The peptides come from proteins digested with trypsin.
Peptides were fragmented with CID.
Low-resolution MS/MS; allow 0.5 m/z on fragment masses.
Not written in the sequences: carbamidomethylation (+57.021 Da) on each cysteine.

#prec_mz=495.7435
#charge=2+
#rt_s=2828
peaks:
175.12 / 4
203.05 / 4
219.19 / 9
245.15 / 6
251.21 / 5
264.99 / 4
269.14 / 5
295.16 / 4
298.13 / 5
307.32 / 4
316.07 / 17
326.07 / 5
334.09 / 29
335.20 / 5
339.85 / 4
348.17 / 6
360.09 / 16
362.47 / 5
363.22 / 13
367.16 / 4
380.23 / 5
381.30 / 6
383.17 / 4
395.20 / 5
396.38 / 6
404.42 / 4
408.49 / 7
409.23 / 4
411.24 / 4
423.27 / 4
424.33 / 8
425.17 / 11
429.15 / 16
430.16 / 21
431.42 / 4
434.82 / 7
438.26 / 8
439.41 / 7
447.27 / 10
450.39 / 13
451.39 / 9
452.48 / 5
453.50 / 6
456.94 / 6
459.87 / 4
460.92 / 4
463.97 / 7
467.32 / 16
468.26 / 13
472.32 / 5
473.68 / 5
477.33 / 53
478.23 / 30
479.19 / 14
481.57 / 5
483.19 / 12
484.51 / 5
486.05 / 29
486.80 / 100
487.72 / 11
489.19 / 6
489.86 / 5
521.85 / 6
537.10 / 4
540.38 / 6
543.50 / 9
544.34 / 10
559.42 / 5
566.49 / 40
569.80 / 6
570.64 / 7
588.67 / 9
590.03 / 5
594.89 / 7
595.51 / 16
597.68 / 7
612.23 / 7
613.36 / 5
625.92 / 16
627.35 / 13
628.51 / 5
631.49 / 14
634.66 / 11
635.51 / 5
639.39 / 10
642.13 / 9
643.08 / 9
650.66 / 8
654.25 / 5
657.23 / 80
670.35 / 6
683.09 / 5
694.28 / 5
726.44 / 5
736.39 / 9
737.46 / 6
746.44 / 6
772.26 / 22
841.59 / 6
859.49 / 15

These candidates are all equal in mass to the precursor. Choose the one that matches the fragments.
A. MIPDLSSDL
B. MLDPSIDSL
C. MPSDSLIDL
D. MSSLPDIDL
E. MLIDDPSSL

Answer: B

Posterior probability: 98%
Peak identities:
m/z 219.19: y(2)
m/z 334.09: y(3)
m/z 447.27: y(4)
m/z 245.15: b(2)
m/z 360.09: b(3)
m/z 657.23: b(6)
m/z 772.26: b(7)
m/z 316.07: y(3)-H2O
m/z 429.15: y(4)-H2O or a(4)
m/z 486.80: prec-H2O++